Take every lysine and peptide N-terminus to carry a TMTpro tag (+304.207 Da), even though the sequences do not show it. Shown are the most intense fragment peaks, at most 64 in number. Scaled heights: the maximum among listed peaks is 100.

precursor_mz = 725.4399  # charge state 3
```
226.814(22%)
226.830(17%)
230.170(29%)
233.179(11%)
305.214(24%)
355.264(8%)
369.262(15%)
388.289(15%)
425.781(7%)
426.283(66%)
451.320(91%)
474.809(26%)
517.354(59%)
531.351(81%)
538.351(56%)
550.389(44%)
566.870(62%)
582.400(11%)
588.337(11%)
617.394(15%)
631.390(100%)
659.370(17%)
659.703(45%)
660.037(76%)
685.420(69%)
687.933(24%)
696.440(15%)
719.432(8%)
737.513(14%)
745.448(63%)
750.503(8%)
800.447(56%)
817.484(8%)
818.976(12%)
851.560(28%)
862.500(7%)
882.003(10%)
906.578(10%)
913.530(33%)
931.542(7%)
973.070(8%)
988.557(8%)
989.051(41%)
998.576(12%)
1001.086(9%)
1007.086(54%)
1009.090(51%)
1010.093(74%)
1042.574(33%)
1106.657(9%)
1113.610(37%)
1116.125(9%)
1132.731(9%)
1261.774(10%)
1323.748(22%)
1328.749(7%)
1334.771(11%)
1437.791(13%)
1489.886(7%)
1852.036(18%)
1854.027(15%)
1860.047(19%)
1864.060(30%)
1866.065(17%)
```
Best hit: KNPLAELDFSK
Reliability: 0.99
Mods: only the fixed ones; Chemical formula: C81[13C]21H167N17[15N]6O27; Calculated mass: 2173.2928 Da; Precursor error: +2.3 ppm; Matched intensity: 54%; Cleavages seen: 10 of 10; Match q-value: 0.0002; Protein: PLD phosphodiesterase domain-containing protein (Bd1257, Q6MNJ6); Location: 335-345; Precursor neutral mass: 2173.298 Da
Annotated peaks: 631.390 b6^2, 451.320 y1, 531.351 b4^2, 685.420 y3, 426.283 b2^2, 745.448 b8^2, 566.870 b5^2, 800.447 y4, 538.351 y2, 1113.610 y7, 1042.574 y6, 913.530 y5, 851.560 b2, 474.809 b3^2, 305.214 cleaved tag, 687.933 b7^2, 1323.748 y9, 369.262 b1^2, 737.513 b1, 1437.791 y10, 818.976 b9^2, 1261.774 b6, 1132.731 b5, 719.432 precursor-H2O^3, 862.500 b10^2, 1489.886 b8

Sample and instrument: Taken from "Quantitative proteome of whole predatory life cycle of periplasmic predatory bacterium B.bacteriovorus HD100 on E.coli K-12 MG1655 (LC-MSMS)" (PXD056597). Biological source: Bdellovibrio bacteriovorus HD100. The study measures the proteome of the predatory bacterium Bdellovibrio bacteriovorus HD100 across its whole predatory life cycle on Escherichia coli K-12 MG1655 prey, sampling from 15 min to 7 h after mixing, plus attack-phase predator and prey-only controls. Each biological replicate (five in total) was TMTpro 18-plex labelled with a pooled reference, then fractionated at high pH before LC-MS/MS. Protein digestion was performed with trypsin. Recorded on Orbitrap Fusion Lumos.